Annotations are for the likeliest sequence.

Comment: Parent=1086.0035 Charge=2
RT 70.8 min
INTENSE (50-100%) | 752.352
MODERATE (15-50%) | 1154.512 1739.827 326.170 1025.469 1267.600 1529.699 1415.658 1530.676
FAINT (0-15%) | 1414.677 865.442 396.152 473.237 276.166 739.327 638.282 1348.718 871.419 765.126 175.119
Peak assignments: y1 at 175.119; y2 at 276.166; int. DPL at 326.170; int. PLDF at 473.237; b8-H2O at 739.327; y6 at 752.352; y7 at 865.442; y8 at 1025.469; y9 at 1154.512; y10 at 1267.600; y11 at 1414.677; y12 at 1529.699; y14 at 1739.827
Match: GASTDPLDFIEC[+57.0215]IP[+15.9949]FSETR (confidence 70%)

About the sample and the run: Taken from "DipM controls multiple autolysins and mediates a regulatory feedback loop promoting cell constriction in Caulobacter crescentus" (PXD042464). Material from Caulobacter vibrioides was analysed. Digested with trypsin. Instrument and fragmentation method: Q Exactive Plus, HCD.